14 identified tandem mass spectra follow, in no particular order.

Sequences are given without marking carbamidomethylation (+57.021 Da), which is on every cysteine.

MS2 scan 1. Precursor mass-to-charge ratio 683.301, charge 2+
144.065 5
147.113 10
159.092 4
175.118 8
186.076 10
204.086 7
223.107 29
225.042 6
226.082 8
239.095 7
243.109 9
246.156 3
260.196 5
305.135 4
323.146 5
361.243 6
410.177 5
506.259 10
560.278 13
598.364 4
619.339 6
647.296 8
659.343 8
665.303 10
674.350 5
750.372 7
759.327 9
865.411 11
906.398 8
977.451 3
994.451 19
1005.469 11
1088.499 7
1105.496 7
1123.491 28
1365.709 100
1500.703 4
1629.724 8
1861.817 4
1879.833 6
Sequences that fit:
1) NQEEDMLTTER [very high, 99%]
Cleavages seen: 7 of 10
Source protein: Mediator of RNA polymerase II transcription subunit 12 (dpy-22, Q20497)
Peak labels: 175.12 y1, 226.08 b2-NH3, 243.11 b2, 506.26 y4, 619.34 y5, 750.37 y6, 865.41 y7, 994.45 y8, 1123.49 y9

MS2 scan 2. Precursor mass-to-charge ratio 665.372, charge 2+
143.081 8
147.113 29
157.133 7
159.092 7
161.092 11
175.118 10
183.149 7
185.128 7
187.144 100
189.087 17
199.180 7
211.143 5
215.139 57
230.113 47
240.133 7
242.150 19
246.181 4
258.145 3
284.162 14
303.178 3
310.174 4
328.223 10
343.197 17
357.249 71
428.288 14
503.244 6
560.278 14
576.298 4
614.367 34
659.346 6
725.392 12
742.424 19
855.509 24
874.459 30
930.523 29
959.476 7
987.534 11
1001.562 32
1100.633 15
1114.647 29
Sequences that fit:
1) TQLLGQLSDVQK [high, 90%]
Cleavages seen: 5 of 11
Source protein: Midasin (CELE_F55F10.1, L8E6W9)
Peak labels: 147.11 y1, 230.11 b2, 258.15 y2-NH3, 343.20 b3, 576.30 y5, 874.46 y8, 1100.63 y10

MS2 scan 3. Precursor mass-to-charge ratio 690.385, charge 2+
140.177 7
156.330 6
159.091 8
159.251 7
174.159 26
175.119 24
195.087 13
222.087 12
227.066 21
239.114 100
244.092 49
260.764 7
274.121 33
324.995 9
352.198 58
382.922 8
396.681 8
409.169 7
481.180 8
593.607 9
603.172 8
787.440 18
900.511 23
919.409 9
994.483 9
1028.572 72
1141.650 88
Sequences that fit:
1) THIQLLEVVGDR [high, 90%]
Cleavages seen: 5 of 11
Source protein: Mediator of RNA polymerase II transcription subunit 14 (rgr-1, Q03570)
Peak labels: 175.12 y1, 239.11 b2, 352.20 b3, 787.44 y7, 900.51 y8, 1028.57 y9, 1141.65 y10

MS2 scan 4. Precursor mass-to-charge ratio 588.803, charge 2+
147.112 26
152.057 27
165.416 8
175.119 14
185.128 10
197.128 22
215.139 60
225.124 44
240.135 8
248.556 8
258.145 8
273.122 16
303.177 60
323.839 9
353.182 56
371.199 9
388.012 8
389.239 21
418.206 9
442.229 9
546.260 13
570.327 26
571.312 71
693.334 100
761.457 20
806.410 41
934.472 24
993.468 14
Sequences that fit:
1) EIQIFQDQR [very high, 99%]
Cleavages seen: 7 of 8
Source protein: Son of sevenless homolog (sos-1, Q9N5D3)
Peak labels: 175.12 y1, 215.14 a2, 225.12 b2-H2O, 303.18 y2, 353.18 b3-H2O, 371.20 b3, 418.21 y3, 546.26 y4, 693.33 y5, 806.41 y6, 934.47 y7

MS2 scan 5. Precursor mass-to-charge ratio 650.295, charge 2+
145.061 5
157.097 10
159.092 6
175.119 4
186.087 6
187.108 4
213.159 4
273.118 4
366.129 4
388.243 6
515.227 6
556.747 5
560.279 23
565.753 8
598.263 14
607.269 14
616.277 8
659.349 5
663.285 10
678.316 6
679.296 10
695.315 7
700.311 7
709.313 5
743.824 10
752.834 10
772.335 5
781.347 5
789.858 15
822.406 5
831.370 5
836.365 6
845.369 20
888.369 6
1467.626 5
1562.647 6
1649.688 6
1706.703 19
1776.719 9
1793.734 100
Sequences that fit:
1) NICAYGPTTM(ox)R [high, 90%]
Cleavages seen: 3 of 10
Source protein: THUMP domain-containing protein (thum-3, Q21503)
Peak labels: 175.12 y1, 678.32 y6, 679.30 b6

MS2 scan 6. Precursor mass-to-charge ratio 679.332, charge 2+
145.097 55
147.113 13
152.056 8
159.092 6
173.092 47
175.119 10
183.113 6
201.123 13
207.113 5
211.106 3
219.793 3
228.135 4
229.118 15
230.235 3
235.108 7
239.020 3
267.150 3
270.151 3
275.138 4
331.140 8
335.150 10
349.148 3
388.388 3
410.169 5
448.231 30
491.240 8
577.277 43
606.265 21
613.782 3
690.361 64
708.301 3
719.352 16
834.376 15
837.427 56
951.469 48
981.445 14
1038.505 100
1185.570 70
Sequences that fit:
1) TAFSNFLEICR [very high, 99%]
Cleavages seen: 9 of 10
Source protein: Eukaryotic translation initiation factor 2 subunit 2 (eif-2beta, Q21230)
Peak labels: 145.10 a2, 173.09 b2, 175.12 y1, 207.11 internal FS-CO, 235.11 internal FS, 331.14 internal FSN-H2O, 335.15 y2, 349.15 internal FSN, 448.23 y3, 577.28 y4, 690.36 y5, 837.43 y6, 951.47 y7, 1038.51 y8, 1185.57 y9

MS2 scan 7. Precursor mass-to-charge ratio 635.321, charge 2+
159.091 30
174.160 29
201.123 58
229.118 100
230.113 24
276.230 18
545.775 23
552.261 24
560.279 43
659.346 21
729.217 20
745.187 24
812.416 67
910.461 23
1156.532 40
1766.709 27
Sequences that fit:
1) IDTQFLEEFK [high, 90%]
Cleavages seen: 4 of 9
Source protein: ELM2 domain-containing protein (CELE_Y42H9AR.4, Q9N3Y3)
Peak labels: 201.12 a2, 229.12 b2, 230.11 internal TQ, 552.26 y4, 812.42 y6, 1156.53 y9

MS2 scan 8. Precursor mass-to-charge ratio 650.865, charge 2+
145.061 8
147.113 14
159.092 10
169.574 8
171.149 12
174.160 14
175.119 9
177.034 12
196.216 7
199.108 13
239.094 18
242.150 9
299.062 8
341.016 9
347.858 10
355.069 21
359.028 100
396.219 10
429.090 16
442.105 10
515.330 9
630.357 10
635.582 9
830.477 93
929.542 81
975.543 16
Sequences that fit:
1) SGVQVSIDNILR [very high, 99%]
Cleavages seen: 6 of 11
Source protein: Zygote defective protein 9 (zyg-9, G5EEM5)
Peak labels: 145.06 b2, 175.12 y1, 515.33 y4, 630.36 y5, 830.48 y7, 929.54 y8

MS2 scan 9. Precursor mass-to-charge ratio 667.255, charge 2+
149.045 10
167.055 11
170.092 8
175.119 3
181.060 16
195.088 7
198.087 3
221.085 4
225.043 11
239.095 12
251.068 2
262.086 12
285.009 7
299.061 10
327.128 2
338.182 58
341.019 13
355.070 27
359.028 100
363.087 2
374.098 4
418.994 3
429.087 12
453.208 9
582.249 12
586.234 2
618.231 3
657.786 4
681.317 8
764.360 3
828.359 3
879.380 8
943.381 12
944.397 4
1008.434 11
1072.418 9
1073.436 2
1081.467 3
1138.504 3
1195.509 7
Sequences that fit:
1) TCEESEFEM(ox)R [high, 90%]
Cleavages seen: 3 of 9
Source protein: CX domain-containing protein (spe-19, Q9U2Y6)
Peak labels: 175.12 y1, 262.09 b2, 879.38 y7-CH4SO, 943.38 y7, 1008.43 y8-CH4SO, 1072.42 y8

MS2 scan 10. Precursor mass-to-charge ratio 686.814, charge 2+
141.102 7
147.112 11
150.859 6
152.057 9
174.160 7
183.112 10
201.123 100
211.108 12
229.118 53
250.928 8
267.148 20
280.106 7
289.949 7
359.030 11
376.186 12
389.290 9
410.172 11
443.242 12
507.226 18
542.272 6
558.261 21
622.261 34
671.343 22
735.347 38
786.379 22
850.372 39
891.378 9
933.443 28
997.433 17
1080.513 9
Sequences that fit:
1) LFDFPDFCPSK [high, 85%]
Cleavages seen: 4 of 10
Source protein: Ovule protein (AH10.4, Q9XVT8)
Peak labels: 147.11 y1, 376.19 b3, 410.17 internal FDF, 735.35 b6, 850.37 y7, 997.43 y8

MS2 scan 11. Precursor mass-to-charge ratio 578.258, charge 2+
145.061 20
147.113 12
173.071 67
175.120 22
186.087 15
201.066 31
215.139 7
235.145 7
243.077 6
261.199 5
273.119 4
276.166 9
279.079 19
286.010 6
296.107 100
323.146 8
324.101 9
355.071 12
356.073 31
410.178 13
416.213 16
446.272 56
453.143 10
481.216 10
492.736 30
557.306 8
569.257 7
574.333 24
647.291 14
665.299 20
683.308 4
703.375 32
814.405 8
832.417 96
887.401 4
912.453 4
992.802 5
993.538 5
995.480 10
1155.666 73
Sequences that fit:
1) CYEEQGLTR [very high, 99%]
Cleavages seen: 7 of 8
Peak labels: 175.12 y1, 186.09 internal QG, 215.14 internal LT, 276.17 y2, 296.11 a2, 324.10 b2, 446.27 y4, 453.14 b3, 557.31 y5-NH3, 569.26 prec-H2O^2, 574.33 y5, 703.38 y6, 814.41 y7-H2O, 832.42 y7, 995.48 y8

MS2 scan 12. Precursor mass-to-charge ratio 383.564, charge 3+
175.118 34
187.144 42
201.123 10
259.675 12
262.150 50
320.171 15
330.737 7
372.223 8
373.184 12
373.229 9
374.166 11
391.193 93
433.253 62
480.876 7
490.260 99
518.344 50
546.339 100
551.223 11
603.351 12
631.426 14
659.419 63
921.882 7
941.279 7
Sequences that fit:
1) YRLILVESR [very high, 99%]
Cleavages seen: 7 of 8
Source protein: Small ribosomal subunit protein uS15 (rps-13, P51404)
Peak labels: 175.12 y1, 262.15 y2, 320.17 b2, 373.18 y3-H2O, 374.17 y3-NH3, 391.19 y3, 433.25 b3, 490.26 y4, 518.34 a4, 546.34 b4, 603.35 y5, 631.43 a5, 659.42 b5

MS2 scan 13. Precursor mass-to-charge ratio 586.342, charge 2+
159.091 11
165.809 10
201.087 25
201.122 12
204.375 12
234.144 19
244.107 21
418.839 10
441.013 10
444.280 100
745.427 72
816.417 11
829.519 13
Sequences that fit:
1) EALLAMVPISK [high, 90%]
Cleavages seen: 4 of 10
Source protein: K Homology domain-containing protein (vgln-1, Q17832)
Peak labels: 201.09 b2, 201.12 internal IS, 234.14 y2, 444.28 y4, 745.43 y7

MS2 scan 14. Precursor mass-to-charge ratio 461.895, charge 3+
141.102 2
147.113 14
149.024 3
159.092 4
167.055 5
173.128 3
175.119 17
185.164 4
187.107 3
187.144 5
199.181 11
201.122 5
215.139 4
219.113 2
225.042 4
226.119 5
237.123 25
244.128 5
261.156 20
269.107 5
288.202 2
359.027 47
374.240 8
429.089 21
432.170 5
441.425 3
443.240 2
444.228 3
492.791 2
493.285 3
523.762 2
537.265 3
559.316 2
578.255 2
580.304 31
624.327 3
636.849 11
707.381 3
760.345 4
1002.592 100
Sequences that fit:
1) YMHLTNYSINK [high, 90%]
Cleavages seen: 5 of 10
Source protein: Tubulin polyglutamylase ttll-4 (ttll-4, Q09647)
Peak labels: 147.11 y1, 244.13 y2-NH3, 261.16 y2, 374.24 y3, 432.17 b3, 760.35 b6

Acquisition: The material is from Caenorhabditis elegans. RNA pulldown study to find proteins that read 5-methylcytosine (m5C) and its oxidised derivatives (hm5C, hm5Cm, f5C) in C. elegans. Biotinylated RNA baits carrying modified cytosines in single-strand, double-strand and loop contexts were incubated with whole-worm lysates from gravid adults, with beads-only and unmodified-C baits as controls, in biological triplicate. Protease used: trypsin. Note that the instrument was Q Exactive. Fragment m/z values are singly charged equivalents where a charge could be assigned, and as recorded otherwise.